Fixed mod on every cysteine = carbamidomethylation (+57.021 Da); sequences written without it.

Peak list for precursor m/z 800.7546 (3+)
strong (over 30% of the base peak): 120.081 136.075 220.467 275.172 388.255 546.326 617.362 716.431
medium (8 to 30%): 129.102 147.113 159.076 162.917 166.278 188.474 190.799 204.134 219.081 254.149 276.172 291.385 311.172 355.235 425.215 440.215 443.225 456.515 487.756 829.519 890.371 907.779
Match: VANASPATPDNLYADALVASALAGK (good, 90%)
PTMs: none | Calculated monoisotopic mass: 2399.2333 Da | Precursor error: +3.6 ppm | Matched intensity: 61% | Precursor neutral mass: 2399.242 Da | Peptide ends: one end was not made by the enzyme | Order not shown by the fragments: V1-S5, P6-A16, S20-A21
Fragment matches:
- 136.075: imm. Y
- 716.431: y8
- 617.362: y7
- 546.326: y6
- 275.172: y3
- 388.255: y4
- 829.519: y9
- 440.215: internal PDNL
- 204.134: y2
- 129.102: y1-H2O
- 425.215: b5-H2O
- 443.225: b5
- 159.076: internal AS
- 355.235: internal ALVA
- 147.113: y1

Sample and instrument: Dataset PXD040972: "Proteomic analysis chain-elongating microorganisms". Proteins were digested with trypsin. Peptides were fragmented with HCD and the spectra were recorded on Q Exactive.